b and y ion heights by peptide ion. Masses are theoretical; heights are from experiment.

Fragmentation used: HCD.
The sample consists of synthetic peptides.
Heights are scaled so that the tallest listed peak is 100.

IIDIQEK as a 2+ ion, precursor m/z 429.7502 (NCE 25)
227.175	13	b2
276.155	3	y2
342.202	2	b3
373.208	1	y6^2+
404.214	4	y3
517.298	9	y4
632.325	100	y5
745.409	37	y6

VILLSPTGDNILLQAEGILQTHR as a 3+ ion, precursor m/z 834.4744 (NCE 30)
175.119	11	y1
213.160	78	b2
326.244	62	b3
413.226	9	y3
439.328	5	b4
526.360	5	b5
541.284	6	y4
654.368	17	y5
824.474	24	y7
953.516	18	y8
988.532	100	y18^2+
1024.553	39	y9
1032.048	67	y19^2+
1088.590	19	y20^2+
1145.132	5	y21^2+
1152.612	26	y10
1265.696	26	y11
1378.780	18	y12
1491.864	4	y13

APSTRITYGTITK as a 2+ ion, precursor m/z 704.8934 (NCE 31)
147.113	48	y1
169.097	8	b2
248.160	100	y2
361.245	19	y3
474.251	5	b9^2+
513.278	10	b5
519.314	10	y5
524.775	20	b10^2+
581.317	7	b11^2+
626.362	7	b6
631.841	14	b12^2+
669.375	35	y12^2+
682.377	9	y6
727.410	11	b7
783.425	6	y7
890.473	9	b8
947.495	13	b9
1048.542	53	b10
1161.626	64	b11
1262.674	28	b12

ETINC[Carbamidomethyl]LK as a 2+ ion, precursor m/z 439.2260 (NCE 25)
147.113	15	y1
231.098	6	b2
260.197	11	y2
324.181	21	y5^2+
374.705	3	y6^2+
420.228	29	y3
534.270	100	y4
647.354	38	y5
748.402	5	y6

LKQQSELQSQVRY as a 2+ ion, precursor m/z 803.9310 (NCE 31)
242.186	79	b2
338.182	36	y2
370.245	72	b3
437.251	21	y3
447.246	5	y7^2+
498.303	10	b4
565.309	18	y4
585.336	5	b5
652.341	71	y5
683.341	13	y11^2+
713.394	34	b12^2+
714.378	10	b6
747.389	82	y12^2+
780.400	66	y6
827.462	7	b7
893.484	56	y7
955.521	5	b8
1022.527	36	y8
1042.553	3	b9
1109.559	100	y9
1170.611	2	b10
1237.617	87	y10
1269.680	3	b11
1365.676	82	y11

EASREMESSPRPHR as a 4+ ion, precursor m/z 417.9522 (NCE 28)
175.119	17	y1
331.696	18	y5^2+
375.212	13	y6^2+
409.231	5	y3
418.728	100	y7^2+
444.220	2	b4
461.230	9	y11^3+
483.249	95	y8^2+
490.241	35	y12^3+
513.920	16	y13^3+
548.769	13	y9^2+
613.291	5	y10^2+

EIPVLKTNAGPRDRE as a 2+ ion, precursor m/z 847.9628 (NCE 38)
148.060	10	y1
243.134	34	b2
304.162	61	y2
340.187	18	b3
419.188	10	y3
439.255	8	b4
628.839	10	y11^2+
726.900	100	y13^2+
774.436	13	b14^2+
783.442	49	y14^2+
914.444	10	y8
1015.492	13	y9

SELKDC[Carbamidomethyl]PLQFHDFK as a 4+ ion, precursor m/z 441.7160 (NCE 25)
147.113	9	y1
217.082	35	b2
273.637	2	y4^2+
294.181	42	y2
344.515	6	y8^3+
347.171	3	y5^2+
367.163	2	b6^2+
409.208	6	y3
411.201	3	y6^2+
415.689	1	b7^2+
467.743	5	y7^2+
472.231	1	b8^2+
478.899	15	y11^3+
516.269	33	y8^2+
516.594	100	y12^3+
546.267	10	y4
559.608	8	y13^3+
573.288	1	b5
596.284	8	y9^2+
653.798	27	y10^2+
693.336	20	y5
717.845	15	y11^2+
733.319	5	b6
821.394	14	y6
934.478	3	y7
1031.531	7	y8